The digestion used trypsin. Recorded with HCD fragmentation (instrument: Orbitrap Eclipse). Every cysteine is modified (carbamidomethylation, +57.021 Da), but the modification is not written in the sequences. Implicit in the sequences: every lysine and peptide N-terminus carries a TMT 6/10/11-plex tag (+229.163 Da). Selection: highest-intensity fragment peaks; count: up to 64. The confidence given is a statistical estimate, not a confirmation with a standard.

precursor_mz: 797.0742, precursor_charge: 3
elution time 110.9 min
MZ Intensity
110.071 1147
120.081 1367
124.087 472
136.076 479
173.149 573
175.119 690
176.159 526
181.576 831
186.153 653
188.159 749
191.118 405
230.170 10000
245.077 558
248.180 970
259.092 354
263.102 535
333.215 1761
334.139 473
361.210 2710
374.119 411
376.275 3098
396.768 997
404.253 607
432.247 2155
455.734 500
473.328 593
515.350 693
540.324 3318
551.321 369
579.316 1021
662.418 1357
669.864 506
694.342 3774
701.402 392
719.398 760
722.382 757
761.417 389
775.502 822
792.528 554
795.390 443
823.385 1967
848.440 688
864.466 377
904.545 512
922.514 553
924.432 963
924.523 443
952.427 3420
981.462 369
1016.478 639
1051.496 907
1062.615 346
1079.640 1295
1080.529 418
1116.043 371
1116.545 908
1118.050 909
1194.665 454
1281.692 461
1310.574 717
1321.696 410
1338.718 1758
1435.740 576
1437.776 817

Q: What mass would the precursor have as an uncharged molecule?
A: It comes to 2388.201 Da, via (m/z − 1.00728) × 3.

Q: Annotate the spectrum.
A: 376.275 y1 +K, 792.528 y4 +LFR, 396.768 y4++, 1079.640 y7 +SAE, 540.324 y7++, 1194.665 y8 +D, 1281.692 y9 +S, 1338.718 y10 +G, 669.864 y10++, 1437.776 y11 +V, 719.398 y11++, 848.440 y13++ +EE, 361.210 b1 +M, 432.247 b2 +A, 579.316 b3 +F, 694.342 b4 +D, 823.385 b5 +E, 952.427 b6 +E, 1051.496 b7 +V, 1310.574 b10 +GSD, 515.350 y2-NH3, 662.418 y3-NH3, 775.502 y4-NH3, 904.545 y5-NH3, 1062.615 y7-NH3, 1321.696 y10-NH3, 333.215 a1, 404.253 a2, 551.321 a3, 795.390 a5, 924.432 a6, 245.077 internal DE, 259.092 internal EE, 263.102 internal FD, 334.139 internal AFD, 374.119 internal DEE, 120.081 immonium F, 230.170 cleaved tag

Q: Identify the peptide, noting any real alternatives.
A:
1. MAFDEEVGSDSAELFRK	0.99

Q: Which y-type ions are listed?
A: y1, y4, y7, y8, y9, y10, y11 and y13.

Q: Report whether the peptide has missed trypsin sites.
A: Number missed: 1, directly after R16.

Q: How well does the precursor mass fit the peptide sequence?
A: That is an error of -1.2 ppm, since the calculated m/z is 797.0752.

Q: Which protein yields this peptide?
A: Myotubularin-related protein 5 (Sbf1, Q6ZPE2), residues 993 to 1009.